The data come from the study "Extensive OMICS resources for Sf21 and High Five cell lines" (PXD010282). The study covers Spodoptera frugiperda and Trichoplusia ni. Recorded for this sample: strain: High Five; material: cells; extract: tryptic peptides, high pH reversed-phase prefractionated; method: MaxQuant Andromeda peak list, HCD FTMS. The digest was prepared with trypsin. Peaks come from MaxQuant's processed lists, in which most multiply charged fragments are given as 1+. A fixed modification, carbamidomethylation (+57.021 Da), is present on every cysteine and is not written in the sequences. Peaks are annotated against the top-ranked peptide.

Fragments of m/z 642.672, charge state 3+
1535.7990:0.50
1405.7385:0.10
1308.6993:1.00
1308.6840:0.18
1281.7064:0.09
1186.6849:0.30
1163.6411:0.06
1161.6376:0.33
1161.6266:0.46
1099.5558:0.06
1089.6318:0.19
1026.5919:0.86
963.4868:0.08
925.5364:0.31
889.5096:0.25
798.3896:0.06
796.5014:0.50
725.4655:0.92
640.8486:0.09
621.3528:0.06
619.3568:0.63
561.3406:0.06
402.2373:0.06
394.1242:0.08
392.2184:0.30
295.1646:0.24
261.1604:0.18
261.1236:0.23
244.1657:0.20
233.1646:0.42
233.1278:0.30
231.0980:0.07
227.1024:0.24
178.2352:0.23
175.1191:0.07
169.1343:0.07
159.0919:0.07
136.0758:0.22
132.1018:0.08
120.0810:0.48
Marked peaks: 1308.6993: b11 | 120.0810: immonium F | 1161.6266: b10 | 392.2184: y3 | 295.1646: y2 | 136.0758: immonium Y | 1405.7385: b12 | 132.1018: y1
Interpretation: KLTGREVTFEFPEPYL
Certainty: 90%
Mods: none
Elemental formula: C91H136N20O26
Intensity explained: 27%
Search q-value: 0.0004
Source protein: Small ribosomal subunit protein eS7 (RpS7, Q962S0)
Taxon: Spodoptera frugiperda
Measured neutral mass: 1924.994 Da
Order taken from the database: K1-E10